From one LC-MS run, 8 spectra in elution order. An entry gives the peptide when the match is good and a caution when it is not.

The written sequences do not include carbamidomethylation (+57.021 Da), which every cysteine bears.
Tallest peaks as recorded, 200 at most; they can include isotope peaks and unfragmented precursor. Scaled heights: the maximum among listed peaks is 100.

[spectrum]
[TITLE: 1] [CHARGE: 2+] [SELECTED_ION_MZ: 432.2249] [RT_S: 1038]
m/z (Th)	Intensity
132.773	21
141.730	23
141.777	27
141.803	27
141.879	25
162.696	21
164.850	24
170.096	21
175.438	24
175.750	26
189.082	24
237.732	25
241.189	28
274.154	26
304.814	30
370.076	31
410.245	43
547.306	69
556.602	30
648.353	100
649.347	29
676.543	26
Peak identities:
y3 410.245
y4 547.306
y4^2+ 274.154
y5 648.353
Sequences that fit:
  SQTHTQR(+6.02)	95%

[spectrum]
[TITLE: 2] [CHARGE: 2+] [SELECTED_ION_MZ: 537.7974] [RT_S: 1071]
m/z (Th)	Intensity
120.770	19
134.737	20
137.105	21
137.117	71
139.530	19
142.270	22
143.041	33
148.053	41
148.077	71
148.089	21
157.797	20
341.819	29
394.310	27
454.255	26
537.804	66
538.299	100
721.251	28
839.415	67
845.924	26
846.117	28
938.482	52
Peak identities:
y4 454.255
y8 839.415
y9 938.482
y1-18 137.117
Sequences that fit:
  K(+8.01)VEGAQNQGK(+8.01)	80%

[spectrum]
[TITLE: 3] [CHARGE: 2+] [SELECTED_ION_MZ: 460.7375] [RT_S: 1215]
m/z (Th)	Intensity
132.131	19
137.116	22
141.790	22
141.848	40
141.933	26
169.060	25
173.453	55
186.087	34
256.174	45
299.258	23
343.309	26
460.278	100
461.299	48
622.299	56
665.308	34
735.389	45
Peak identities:
y2 256.174
y6 622.299
y7 735.389
b2 186.087
b7 665.308
y1-18 137.116
b2-17 169.060
Sequences that fit:
  GQLGHGDTK(+8.01)	80%

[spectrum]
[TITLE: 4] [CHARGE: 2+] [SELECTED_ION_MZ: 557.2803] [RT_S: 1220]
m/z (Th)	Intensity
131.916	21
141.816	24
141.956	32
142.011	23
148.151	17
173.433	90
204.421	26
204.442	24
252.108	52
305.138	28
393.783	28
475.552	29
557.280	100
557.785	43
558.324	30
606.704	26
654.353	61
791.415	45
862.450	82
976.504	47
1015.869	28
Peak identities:
y7 654.353
y8 791.415
y9 862.450
y10 976.504
b2 252.108
b3-18 305.138
p^2+ 557.280
p^2+ isotope 557.785
Sequences that fit:
  HNAHGAGNGLR(+10.01)	90%

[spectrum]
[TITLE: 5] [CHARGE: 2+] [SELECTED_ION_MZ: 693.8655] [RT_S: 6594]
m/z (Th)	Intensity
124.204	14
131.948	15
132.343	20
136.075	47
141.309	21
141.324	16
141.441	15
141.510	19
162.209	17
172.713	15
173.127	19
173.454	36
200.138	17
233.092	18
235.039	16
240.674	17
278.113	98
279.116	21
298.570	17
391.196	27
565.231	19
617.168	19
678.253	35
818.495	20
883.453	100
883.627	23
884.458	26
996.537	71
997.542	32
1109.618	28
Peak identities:
y8 883.453
y9 996.537
y10 1109.618
b2 278.113
b3 391.196
imm(Y) 136.075
b2 isotope 279.116
y8 isotope 884.458
y9 isotope 997.542
Sequences that fit:
  YNILGTNTIMDK(+4.03)	75%

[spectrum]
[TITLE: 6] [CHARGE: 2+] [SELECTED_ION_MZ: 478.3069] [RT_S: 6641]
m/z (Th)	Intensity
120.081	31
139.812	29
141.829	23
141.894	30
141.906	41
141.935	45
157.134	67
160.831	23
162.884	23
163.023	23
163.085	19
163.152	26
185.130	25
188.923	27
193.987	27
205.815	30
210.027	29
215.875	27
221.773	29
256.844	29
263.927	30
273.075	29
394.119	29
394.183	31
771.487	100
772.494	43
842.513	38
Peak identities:
y7 842.513
b2 185.130
b7 771.487
a2 157.134
b7 isotope 772.494
Sequences that fit:
  LAALVR(+10.01)HR(+10.01)	30%

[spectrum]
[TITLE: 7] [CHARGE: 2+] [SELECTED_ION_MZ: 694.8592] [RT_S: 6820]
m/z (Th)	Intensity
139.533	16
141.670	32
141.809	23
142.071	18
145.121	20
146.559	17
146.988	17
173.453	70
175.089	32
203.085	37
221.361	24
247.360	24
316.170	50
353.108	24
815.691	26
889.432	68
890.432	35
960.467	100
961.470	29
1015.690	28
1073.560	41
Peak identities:
y7 889.432
y8 960.467
y9 1073.560
b2 203.085
b3 316.170
a2 175.089
y7 isotope 890.432
y8 isotope 961.470
Sequences that fit:
  MALLASNSCFIR(+6.02)	90%

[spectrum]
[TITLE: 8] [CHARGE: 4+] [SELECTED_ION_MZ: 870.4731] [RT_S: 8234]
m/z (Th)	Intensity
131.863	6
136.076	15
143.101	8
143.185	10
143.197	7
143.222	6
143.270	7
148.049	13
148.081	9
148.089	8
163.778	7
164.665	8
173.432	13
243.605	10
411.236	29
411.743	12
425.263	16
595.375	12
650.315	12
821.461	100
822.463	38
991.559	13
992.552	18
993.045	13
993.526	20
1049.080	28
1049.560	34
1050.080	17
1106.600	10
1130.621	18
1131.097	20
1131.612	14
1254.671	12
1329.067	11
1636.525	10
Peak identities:
y3 425.263
y5 595.375
y7 821.461
y7^2+ 411.236
y9 991.559
b18^2+ 992.552
b19^2+ 1049.080
b20^2+ 1130.621
imm(Y) 136.076
y7 isotope 822.463
Sequences that fit:
  AK(+4.03)GPVTIPYPLFQSHVEDLYVEGLPEGIPFR(+6.02)	60%

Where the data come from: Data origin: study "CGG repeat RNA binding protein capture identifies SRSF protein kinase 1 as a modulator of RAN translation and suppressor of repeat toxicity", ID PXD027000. Taxonomy: Homo sapiens. Recorded for this sample: strain: HEK293T; material: cells; extract: FLAG pull-down of PP7-tagged RNA. Digested with trypsin. Instrument used: Orbitrap Fusion. Fragmentation used: HCD.